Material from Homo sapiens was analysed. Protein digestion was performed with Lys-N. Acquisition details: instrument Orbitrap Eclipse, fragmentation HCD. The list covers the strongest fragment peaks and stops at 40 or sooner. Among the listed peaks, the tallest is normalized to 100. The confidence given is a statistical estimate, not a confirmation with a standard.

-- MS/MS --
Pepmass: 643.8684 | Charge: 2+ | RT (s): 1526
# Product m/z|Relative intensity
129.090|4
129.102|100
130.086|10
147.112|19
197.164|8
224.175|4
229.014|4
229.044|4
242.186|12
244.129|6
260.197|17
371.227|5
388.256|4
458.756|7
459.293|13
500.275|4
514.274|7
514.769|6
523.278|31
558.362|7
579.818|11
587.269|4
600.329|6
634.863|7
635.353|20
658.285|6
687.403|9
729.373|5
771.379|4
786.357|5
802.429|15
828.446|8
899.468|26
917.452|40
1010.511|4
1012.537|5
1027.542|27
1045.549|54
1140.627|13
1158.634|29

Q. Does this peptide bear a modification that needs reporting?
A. No.

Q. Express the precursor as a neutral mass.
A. First m/z − 1.00728, then × 2: 1285.722 Da.

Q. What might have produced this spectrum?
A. KLKDDEVAQLK 99%

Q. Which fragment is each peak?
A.
| m/z | ion |
|---|---|
| 129.10 | y1-H2O |
| 130.09 | y1-NH3 |
| 147.11 | y1 |
| 224.18 | b2-H2O |
| 242.19 | b2 |
| 244.13 | internal KD |
| 260.20 | y2 |
| 371.23 | y3-NH3 |
| 388.26 | y3 |
| 459.29 | y4 |
| 514.27 | b9++ |
| 514.77 | y9-NH3++ |
| 523.28 | y9++ |
| 558.36 | y5 |
| 579.82 | y10++ |
| 600.33 | b5 |
| 634.86 | precursor-H2O++ |
| 635.35 | precursor-NH3++ |
| 687.40 | y6 |
| 729.37 | b6 |
| 802.43 | y7 |
| 828.45 | b7 |
| 917.45 | y8 |
| 1010.51 | b9-NH3 |
| 1027.54 | b9 |
| 1045.55 | y9 |
| 1140.63 | b10 |
| 1158.63 | y10 |

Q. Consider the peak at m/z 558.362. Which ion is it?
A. The peak at m/z 558.362 is y5: the last 5 residues (VAQLK), charge 1+.

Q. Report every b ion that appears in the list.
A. b2, b5, b6, b7, b9 and b10.

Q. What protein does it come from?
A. L-lactate dehydrogenase B chain (LDHB, P07195), residues 308 to 318.